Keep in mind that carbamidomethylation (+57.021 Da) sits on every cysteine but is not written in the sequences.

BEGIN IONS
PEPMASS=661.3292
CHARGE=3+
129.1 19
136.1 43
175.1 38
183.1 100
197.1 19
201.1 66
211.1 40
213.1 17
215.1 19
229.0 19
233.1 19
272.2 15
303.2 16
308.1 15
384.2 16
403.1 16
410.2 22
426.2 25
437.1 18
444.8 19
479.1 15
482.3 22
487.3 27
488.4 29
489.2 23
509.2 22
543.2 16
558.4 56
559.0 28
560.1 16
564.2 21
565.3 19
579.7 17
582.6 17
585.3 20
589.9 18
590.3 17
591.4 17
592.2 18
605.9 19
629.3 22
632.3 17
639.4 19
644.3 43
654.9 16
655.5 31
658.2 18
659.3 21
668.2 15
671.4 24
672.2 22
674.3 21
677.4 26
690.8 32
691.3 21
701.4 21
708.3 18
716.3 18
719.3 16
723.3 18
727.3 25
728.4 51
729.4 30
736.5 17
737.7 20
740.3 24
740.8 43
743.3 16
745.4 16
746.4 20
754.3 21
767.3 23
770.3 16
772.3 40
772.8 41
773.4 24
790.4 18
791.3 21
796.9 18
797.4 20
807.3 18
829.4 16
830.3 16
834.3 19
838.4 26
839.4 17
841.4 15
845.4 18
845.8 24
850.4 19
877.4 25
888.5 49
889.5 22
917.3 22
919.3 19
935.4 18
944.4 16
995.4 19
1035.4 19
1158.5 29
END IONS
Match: EVPLYSEEM[Oxidation]CGLAALKR (very high)
Modified residues: oxidation on M9; Precursor error: +0.4 ppm; Intensity explained: 29%; Bonds covered: 11 of 16; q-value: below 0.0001; Protein's organism: Trichodesmium erythraeum; Precursor neutral mass: 1980.966 Da
Identified fragments: 136.1 is Imm-Y | 175.1 is y1 | 201.1 is a2 | 211.1 is b2-H2O | 229.0 is b2 | 303.2 is y2 | 308.1 is b3-H2O | 444.8 is y8++ | 487.3 is y4 | 558.4 is y5 | 655.5 is precursor-H2O+++ | 671.4 is y6 | 690.8 is y12++ | 728.4 is y7 | 729.4 is y7 isotope | 772.8 is y13++ | 790.4 is a7 | 877.4 is y15++ | 888.5 is y8 | 889.5 is y8 isotope | 1035.4 is y9

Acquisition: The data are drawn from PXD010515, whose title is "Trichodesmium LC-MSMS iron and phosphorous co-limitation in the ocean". This sample is of Trichodesmium erythraeum IMS101 origin. Conditions of this sample: strain: IMS101. The protease used was trypsin. The experiment used Orbitrap Fusion as its mass spectrometer. The fragment scans are low resolution (about ±0.5 m/z).